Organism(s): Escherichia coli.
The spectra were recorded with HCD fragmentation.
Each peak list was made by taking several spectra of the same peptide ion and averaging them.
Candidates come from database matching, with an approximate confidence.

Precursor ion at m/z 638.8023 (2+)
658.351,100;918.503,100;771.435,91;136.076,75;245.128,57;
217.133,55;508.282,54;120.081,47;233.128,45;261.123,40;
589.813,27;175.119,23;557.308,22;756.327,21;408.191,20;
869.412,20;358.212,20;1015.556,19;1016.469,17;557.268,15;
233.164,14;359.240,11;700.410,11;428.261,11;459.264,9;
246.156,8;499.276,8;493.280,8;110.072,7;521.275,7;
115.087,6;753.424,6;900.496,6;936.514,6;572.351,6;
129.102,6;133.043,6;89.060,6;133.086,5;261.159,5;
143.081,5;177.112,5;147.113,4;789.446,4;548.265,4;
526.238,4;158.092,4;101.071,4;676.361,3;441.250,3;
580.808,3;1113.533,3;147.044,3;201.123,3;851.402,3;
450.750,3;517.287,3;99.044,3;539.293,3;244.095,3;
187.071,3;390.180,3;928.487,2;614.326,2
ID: YPFLTES(ph)LAR, 99%
Modifications: phosphorylation on S7 | Elemental formula: C56H86N13O19P | Calculated mass: 1275.5901 Da | Matched intensity: 86% | Cleavages seen: 8 of 9 | Protein match: Aerobic glycerol-3-phosphate dehydrogenase (glpD, P13035) | Organism: Escherichia coli | Order taken from the database: T5-E6
Peaks accounted for: 120.081 is immonium F | 136.076 is immonium Y | 158.092 is y1-NH3 | 175.119 is y1 | 217.133 is int(PF-CO) | 233.128 is a2 | 233.164 is int(FL-CO) | 245.128 is int(PF) | 246.156 is y2 | 261.123 is b2 | 261.159 is int(FL) | 358.212 is int(PFL) | 359.240 is y3 | 390.180 is b3-H2O | 408.191 is b3 | 428.261 is y4-H3PO4 | 459.264 is int(PFLT) | 493.280 is a4 | 508.282 is y9-H3PO4++ | 521.275 is b4 | 526.238 is y4 | 548.265 is y9-H2O++ | 557.268 is y9++ | 557.308 is y5-H3PO4 | 589.813 is prec-H3PO4++ | 658.351 is y6-H3PO4 | 756.327 is y6 | 771.435 is y7-H3PO4 | 851.402 is y7-H2O | 869.412 is y7 | 918.503 is y8-H3PO4 | 1015.556 is y9-H3PO4 | 1113.533 is y9